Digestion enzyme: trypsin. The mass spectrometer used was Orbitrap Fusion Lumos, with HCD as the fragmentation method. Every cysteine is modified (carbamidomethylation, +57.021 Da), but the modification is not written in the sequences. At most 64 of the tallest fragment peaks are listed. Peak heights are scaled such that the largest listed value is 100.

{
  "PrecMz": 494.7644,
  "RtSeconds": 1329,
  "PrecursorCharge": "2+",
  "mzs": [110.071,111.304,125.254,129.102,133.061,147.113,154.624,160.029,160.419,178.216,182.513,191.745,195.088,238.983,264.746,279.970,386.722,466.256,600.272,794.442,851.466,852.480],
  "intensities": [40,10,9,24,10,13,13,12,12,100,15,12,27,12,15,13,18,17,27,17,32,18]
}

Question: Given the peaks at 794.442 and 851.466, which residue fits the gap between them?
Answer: The two peaks differ by 57.024; this matches glycine (G), residue mass 57.021.

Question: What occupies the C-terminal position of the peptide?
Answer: K (lysine).

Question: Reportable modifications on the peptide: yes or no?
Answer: Yes, report a diglycine remnant of ubiquitin on K6.

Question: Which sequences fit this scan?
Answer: HGLYEK[+114.0429]K
Confidence: 0.98

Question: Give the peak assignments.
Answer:
- 110.071: H immonium
- 851.466: y6
- 195.088: b2
- 600.272: b5
- 129.102: y1-H2O
- 794.442: y5
- 147.113: y1

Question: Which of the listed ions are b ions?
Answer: b2 and b5.